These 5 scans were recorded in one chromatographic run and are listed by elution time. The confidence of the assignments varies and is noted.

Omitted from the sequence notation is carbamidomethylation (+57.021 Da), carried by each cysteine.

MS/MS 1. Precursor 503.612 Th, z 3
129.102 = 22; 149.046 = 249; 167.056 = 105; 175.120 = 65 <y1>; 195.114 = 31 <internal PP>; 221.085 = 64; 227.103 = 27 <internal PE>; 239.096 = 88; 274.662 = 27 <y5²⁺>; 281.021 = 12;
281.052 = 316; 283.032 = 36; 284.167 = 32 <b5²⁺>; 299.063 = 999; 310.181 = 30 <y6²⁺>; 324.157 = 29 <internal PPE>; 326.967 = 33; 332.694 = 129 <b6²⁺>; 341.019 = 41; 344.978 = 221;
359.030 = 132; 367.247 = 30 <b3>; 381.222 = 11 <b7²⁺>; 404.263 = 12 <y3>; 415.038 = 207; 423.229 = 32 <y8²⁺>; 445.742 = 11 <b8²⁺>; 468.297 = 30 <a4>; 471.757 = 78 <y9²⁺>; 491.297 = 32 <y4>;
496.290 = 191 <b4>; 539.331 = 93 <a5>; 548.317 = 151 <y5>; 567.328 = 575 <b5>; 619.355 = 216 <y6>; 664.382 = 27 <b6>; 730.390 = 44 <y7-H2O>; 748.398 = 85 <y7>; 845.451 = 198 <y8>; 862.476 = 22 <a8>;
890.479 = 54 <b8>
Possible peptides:
1. RPLEAPPEAGSTKR [confident]
Molecular formula: C64H109N21O21 | Theoretical neutral mass: 1507.8107 Da | Taxon: Homo sapiens

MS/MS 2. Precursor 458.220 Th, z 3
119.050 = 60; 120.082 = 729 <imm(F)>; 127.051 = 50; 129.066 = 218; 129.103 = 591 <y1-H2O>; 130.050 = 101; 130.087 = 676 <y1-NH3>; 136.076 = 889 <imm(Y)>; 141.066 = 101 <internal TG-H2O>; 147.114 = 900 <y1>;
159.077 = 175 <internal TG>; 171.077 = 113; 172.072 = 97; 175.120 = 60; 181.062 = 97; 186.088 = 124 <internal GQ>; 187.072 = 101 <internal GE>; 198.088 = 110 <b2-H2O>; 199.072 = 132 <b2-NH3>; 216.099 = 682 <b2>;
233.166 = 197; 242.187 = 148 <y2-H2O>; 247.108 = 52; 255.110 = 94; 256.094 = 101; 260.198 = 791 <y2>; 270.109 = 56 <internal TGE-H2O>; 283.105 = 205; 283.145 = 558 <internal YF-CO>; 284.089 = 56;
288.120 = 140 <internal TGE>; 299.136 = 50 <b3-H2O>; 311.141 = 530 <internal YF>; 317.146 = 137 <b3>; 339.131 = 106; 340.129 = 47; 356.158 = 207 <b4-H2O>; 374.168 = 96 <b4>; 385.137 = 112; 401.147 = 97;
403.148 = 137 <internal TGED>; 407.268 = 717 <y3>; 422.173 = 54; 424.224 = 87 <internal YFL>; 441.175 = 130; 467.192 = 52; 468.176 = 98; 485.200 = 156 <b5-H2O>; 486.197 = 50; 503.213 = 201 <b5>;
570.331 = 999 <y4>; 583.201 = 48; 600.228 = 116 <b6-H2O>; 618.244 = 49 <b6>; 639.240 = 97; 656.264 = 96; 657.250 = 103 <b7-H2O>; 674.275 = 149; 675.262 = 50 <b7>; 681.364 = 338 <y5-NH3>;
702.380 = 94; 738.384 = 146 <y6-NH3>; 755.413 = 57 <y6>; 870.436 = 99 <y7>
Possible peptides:
1. TNTGEDGQYFLK [confident]
Molecular formula: C60H89N15O22 | Theoretical neutral mass: 1371.6307 Da | Taxon: Homo sapiens

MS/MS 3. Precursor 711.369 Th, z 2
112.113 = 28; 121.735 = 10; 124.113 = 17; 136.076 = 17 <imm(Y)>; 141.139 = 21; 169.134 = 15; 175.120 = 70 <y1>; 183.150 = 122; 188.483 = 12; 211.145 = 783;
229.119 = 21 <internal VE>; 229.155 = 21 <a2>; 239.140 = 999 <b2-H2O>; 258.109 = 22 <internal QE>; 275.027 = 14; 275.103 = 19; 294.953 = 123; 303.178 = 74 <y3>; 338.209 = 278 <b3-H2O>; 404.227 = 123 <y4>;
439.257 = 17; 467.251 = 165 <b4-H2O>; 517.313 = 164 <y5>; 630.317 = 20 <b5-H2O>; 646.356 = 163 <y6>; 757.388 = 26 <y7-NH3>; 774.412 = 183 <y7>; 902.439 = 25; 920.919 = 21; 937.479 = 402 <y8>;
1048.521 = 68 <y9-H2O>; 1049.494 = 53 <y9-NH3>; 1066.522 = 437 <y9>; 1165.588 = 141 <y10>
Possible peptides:
1. [Acetyl]-TLVEYQELTGAR [confident]
Molecular formula: C62H100N16O22 | Theoretical neutral mass: 1420.7198 Da

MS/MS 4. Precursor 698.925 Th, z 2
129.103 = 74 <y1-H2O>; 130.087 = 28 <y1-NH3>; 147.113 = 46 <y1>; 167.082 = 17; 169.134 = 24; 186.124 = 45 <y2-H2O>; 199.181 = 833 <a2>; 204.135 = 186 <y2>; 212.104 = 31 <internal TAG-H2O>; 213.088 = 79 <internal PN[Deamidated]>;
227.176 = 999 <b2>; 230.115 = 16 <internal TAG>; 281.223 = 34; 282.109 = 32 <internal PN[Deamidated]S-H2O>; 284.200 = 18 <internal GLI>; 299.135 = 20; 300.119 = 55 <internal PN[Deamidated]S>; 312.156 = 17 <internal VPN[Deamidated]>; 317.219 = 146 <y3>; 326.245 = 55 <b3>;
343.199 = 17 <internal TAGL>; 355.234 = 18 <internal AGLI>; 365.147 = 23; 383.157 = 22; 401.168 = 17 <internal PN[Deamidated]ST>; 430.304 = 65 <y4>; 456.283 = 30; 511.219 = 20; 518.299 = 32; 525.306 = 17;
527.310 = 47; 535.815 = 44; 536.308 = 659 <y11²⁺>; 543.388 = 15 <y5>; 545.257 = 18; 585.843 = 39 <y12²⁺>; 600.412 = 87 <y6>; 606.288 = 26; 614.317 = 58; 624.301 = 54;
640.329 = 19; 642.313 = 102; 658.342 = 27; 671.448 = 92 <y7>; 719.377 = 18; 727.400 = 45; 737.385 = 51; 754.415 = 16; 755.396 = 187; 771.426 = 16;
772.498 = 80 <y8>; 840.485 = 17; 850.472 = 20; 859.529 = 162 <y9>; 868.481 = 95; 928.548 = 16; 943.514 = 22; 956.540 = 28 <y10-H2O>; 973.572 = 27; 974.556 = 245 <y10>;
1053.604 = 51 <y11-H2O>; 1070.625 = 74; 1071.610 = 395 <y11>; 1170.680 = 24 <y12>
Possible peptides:
1. IIVPN[Deamidated]STAGLIIGK [possible]
2. LIVPN[Deamidated]STAGLIIGK [possible]

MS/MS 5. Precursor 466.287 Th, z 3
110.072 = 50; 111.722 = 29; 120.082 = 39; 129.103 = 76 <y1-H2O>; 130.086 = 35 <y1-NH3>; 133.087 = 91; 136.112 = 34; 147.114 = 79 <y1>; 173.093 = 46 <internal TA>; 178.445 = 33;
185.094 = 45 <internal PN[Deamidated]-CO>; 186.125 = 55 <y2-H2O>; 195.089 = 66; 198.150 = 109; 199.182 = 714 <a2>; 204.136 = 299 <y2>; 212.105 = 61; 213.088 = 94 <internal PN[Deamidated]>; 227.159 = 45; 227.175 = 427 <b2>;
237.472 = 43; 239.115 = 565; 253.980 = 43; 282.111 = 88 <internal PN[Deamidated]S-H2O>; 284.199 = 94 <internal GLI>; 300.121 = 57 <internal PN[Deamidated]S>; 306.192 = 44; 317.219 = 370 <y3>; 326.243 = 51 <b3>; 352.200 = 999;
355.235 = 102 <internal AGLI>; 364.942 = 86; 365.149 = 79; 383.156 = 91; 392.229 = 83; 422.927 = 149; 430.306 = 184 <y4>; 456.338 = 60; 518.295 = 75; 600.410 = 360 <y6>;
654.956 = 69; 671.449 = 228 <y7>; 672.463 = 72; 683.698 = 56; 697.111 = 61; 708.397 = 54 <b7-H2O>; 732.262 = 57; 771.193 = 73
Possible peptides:
1. IIVPN[Deamidated]STAGLIIGK [possible]
2. LIVPN[Deamidated]STAGLIIGK [possible]

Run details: Derived from Homo sapiens. The protease here was trypsin. Fragmentation by HCD.